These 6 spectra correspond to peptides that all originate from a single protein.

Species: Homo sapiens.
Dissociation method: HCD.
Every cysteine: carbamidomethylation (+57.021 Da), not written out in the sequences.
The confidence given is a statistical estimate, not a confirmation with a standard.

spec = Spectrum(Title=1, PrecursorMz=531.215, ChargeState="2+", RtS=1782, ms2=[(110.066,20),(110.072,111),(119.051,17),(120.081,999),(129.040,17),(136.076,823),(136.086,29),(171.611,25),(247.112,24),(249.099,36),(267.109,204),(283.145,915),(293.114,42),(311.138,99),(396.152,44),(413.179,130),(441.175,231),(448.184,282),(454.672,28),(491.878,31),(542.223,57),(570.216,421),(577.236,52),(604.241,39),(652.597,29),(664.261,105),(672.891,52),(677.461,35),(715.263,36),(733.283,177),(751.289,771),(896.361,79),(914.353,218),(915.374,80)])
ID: FYSSEHEY
Certainty: high
Other candidates: none close
Fragment ions: 448.184 (y3), 577.236 (y4), 664.261 (y5), 751.289 (y6), 914.353 (y7), 311.138 (b2), 293.114 (y2-H2O), 283.145 (a2), 249.099 (int. EH-H2O), 267.109 (int. EH), 396.152 (int. EHE), 441.175 (int. SSEH), 110.072 (Imm-H), 120.081 (Imm-F), 136.076 (Imm-Y)

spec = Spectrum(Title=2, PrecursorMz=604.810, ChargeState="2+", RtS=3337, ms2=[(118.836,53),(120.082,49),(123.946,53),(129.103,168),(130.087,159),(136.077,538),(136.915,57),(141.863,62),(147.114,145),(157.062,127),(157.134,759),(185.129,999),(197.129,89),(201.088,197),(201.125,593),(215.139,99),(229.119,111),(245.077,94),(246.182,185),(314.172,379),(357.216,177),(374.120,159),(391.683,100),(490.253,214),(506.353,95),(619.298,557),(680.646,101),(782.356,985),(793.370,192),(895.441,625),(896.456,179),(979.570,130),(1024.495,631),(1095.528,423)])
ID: LAELYEDEVK
Certainty: high
Other candidates: none close
Fragment ions: 147.114 (y1), 246.182 (y2), 490.253 (y4), 619.298 (y5), 782.356 (y6), 391.683 (y6^2+), 895.441 (y7), 1024.495 (y8), 1095.528 (y9), 185.129 (b2), 314.172 (b3), 129.103 (y1-H2O), 130.087 (y1-NH3), 357.216 (y3-H2O), 157.134 (a2), 201.088 (int. AE), 201.125 (int. EV-CO), 229.119 (int. EV), 245.077 (int. ED), 374.120 (int. EDE), 136.077 (Imm-Y)

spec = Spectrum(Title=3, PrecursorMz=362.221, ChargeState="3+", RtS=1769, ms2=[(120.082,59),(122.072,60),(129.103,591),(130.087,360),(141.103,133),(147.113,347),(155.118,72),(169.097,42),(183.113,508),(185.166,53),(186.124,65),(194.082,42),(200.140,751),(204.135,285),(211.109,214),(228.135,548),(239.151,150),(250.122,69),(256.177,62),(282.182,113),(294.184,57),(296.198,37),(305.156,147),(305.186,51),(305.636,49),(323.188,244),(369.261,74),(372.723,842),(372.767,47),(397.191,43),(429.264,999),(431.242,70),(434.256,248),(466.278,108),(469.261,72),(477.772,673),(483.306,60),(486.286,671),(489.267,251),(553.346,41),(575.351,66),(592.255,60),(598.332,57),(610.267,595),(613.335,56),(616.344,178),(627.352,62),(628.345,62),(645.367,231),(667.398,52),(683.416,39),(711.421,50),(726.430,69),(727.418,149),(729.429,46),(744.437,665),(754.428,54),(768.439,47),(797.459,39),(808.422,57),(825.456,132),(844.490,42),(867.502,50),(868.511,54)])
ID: LNIVRPSTGK
Certainty: high
Other candidates: none close
Fragment ions: 147.113 (y1), 204.135 (y2), 305.186 (y3), 489.267 (y5), 645.367 (y6), 323.188 (y6^2+), 744.437 (y7), 372.723 (y7^2+), 429.264 (y8^2+), 486.286 (y9^2+), 228.135 (b2), 129.103 (y1-H2O), 130.087 (y1-NH3), 186.124 (y2-H2O), 627.352 (y6-H2O), 628.345 (y6-NH3), 726.430 (y7-H2O), 477.772 (y9-NH3^2+), 211.109 (b2-NH3), 200.140 (a2), 256.177 (int. VR), 369.261 (int. IVR), 483.306 (int. NIVR)

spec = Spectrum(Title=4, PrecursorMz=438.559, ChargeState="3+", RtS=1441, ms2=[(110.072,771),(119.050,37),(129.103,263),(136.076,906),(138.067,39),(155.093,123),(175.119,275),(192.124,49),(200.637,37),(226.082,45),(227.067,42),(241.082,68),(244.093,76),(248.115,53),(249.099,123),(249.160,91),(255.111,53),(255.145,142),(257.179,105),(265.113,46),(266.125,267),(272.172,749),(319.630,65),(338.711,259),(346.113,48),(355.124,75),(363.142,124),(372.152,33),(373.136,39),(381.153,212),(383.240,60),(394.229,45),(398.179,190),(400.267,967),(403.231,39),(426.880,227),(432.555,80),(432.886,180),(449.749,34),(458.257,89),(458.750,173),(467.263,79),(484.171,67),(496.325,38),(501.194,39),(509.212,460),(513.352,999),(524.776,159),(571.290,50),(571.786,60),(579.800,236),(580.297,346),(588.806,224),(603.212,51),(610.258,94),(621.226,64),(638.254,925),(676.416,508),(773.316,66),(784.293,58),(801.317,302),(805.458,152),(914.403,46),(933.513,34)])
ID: HQDQEYIKPR
Certainty: high
Other candidates: none close
Fragment ions: 175.119 (y1), 272.172 (y2), 400.267 (y3), 200.637 (y3^2+), 513.352 (y4), 257.179 (y4^2+), 676.416 (y5), 338.711 (y5^2+), 805.458 (y6), 403.231 (y6^2+), 933.513 (y7), 467.263 (y7^2+), 524.776 (y8^2+), 588.806 (y9^2+), 266.125 (b2), 381.153 (b3), 509.212 (b4), 255.111 (b4^2+), 638.254 (b5), 319.630 (b5^2+), 801.317 (b6), 914.403 (b7), 255.145 (y2-NH3), 383.240 (y3-NH3), 192.124 (y3-NH3^2+), 496.325 (y4-NH3), 394.229 (y6-H2O^2+), 458.257 (y7-H2O^2+), 458.750 (y7-NH3^2+), 579.800 (y9-H2O^2+), 580.297 (y9-NH3^2+), 248.115 (b2-H2O), 249.099 (b2-NH3), 363.142 (b3-H2O), 621.226 (b5-NH3), 784.293 (b6-NH3), 610.258 (a5), 432.555 (precursor-H2O^3+), 432.886 (precursor-NH3^3+), 244.093 (int. QD), 355.124 (int. DQE-H2O), 372.152 (int. QDQ), 373.136 (int. DQE), 501.194 (int. QDQE), 110.072 (Imm-H), 136.076 (Imm-Y)

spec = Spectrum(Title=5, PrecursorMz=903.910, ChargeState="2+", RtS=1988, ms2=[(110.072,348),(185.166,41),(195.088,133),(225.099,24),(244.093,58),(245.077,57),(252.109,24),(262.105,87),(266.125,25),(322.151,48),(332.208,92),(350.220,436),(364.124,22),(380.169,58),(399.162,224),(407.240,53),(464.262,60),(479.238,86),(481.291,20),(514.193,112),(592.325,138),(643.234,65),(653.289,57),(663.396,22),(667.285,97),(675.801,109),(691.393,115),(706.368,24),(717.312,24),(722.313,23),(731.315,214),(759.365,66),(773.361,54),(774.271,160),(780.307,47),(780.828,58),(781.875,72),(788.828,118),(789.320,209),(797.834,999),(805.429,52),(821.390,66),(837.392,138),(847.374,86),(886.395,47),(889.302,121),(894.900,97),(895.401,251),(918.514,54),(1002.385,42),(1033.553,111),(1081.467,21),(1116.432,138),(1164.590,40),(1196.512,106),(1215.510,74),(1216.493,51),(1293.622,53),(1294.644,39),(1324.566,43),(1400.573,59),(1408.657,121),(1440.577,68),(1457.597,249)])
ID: LVHGGQVNLDMEDHQD
Certainty: high
Other candidates: none close
Fragment ions: 262.105 (y2), 399.162 (y3), 514.193 (y4), 643.234 (y5), 774.271 (y6), 889.302 (y7), 1002.385 (y8), 1116.432 (y9), 1215.510 (y10), 1400.573 (y12), 1457.597 (y13), 797.834 (y14^2+), 847.374 (y15^2+), 350.220 (b3), 407.240 (b4), 464.262 (b5), 592.325 (b6), 691.393 (b7), 805.429 (b8), 918.514 (b9), 1033.553 (b10), 1164.590 (b11), 1293.622 (b12), 1408.657 (b13), 773.361 (b14^2+), 837.392 (b15^2+), 244.093 (y2-H2O), 245.077 (y2-NH3), 1440.577 (y13-NH3), 788.828 (y14-H2O^2+), 789.320 (y14-NH3^2+), 332.208 (b3-H2O), 185.166 (a2), 663.396 (a7), 894.900 (precursor-H2O^2+), 895.401 (precursor-NH3^2+), 195.088 (int. HG), 252.109 (int. HGG), 266.125 (int. HQ), 380.169 (int. HGGQ), 110.072 (Imm-H)

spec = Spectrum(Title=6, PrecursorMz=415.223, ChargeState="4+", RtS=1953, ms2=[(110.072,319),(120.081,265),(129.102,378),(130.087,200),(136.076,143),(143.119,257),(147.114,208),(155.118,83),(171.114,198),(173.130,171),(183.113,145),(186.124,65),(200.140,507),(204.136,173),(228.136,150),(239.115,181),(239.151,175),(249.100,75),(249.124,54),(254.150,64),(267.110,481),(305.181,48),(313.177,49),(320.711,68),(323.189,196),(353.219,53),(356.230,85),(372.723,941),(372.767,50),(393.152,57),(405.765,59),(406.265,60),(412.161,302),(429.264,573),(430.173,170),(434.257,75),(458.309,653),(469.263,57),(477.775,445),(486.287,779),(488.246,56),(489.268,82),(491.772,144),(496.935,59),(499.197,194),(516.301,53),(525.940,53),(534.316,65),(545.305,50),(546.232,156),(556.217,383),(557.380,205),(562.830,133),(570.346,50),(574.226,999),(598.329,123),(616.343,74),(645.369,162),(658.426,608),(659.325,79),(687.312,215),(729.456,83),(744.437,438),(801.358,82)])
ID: HEYSGLNIVRPSTGK
Certainty: high
Other candidates: none close
Fragment ions: 147.114 (y1), 204.136 (y2), 305.181 (y3), 489.268 (y5), 645.369 (y6), 323.189 (y6^2+), 744.437 (y7), 372.723 (y7^2+), 429.264 (y8^2+), 486.287 (y9^2+), 267.110 (b2), 430.173 (b3), 574.226 (b5), 687.312 (b6), 801.358 (b7), 129.102 (y1-H2O), 130.087 (y1-NH3), 186.124 (y2-H2O), 477.775 (y9-NH3^2+), 534.316 (y10-NH3^2+), 562.830 (y11-NH3^2+), 249.100 (b2-H2O), 412.161 (b3-H2O), 499.197 (b4-H2O), 556.217 (b5-H2O), 239.115 (a2), 546.232 (a5), 143.119 (int. GL-CO), 171.114 (int. GL), 200.140 (int. LN-CO), 228.136 (int. LN), 110.072 (Imm-H), 136.076 (Imm-Y)

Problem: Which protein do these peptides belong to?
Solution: UBX domain-containing protein 2B (UBXN2B, Q14CS0).

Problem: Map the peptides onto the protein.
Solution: LAELYEDEVK (31-40), FYSSEHEY (64-71), HEYSGLNIVRPSTGK (69-83), LNIVRPSTGK (74-83), LVHGGQVNLDMEDHQD (187-202), HQDQEYIKPR (200-209).

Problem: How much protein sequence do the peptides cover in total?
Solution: Coverage 16% (53/331 residues).